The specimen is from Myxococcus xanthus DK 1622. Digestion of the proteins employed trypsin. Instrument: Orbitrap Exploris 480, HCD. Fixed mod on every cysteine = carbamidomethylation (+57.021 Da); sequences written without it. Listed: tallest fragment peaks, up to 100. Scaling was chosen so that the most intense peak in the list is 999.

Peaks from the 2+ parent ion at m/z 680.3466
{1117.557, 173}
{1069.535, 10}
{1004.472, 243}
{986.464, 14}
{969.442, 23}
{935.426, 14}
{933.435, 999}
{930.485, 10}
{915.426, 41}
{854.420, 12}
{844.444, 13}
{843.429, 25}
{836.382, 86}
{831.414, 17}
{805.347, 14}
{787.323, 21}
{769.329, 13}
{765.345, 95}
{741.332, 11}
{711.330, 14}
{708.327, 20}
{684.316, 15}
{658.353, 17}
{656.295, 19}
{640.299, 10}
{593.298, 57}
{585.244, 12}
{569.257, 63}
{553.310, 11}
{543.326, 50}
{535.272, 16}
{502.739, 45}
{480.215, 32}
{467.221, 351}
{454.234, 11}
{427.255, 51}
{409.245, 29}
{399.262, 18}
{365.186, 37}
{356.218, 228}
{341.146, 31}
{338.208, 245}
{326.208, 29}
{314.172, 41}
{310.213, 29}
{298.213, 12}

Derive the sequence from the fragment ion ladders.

Precursor at m/z 680.3466 and 2+, hence neutral mass 1358.679 Da.

The y ladder begins at 19.018 (water plus a proton) and is read from the C-terminus:
y 365.186: +346.168 = a gap, left open
y 480.215: +115.029 = D
y 593.298: +113.083 = L/I
y 708.327: +115.029 = D
y 765.345: +57.018 = G
y 836.382: +71.037 = A
y 933.435: +97.053 = P
y 1004.472: +71.037 = A
y 1117.557: +113.085 = L/I
The last y ion falls 242.13 short of MH+, which corresponds to a gap that could be E + L/I, or K + N

Reading the b ions from the N-terminus, with a proton (1.007) as the start:
b 356.218: +355.211 = a gap, left open
b 427.255: +71.037 = A

So far the sequence reads <gap 242.13>LAPAGDLD<gap 346.168>, with masses in place of the unread parts. L is written for L/I.

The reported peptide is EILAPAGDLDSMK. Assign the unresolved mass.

The gap of 242.13 is EI, calculated 242.127.
The gap of 346.168 is SMK, calculated 346.167.
The peptide's calculated mass is 1358.675 Da.

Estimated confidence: very high, 99%
Peak assignments: 933.44: y9; 467.22: y9++; 338.21: b3-H2O; 1004.47: y10; 356.22: b3; 1117.56: y11; 765.35: y7; 836.38: y8; 569.26: int PAGDLD; 593.30: y5; 427.26: b4; 502.74: y10++; 915.43: y9-H2O; 365.19: y3; 480.22: y4; 341.15: int PAGD; 409.25: b4-H2O; 708.33: y6; 399.26: a4; 986.46: y10-H2O; 298.21: int ILA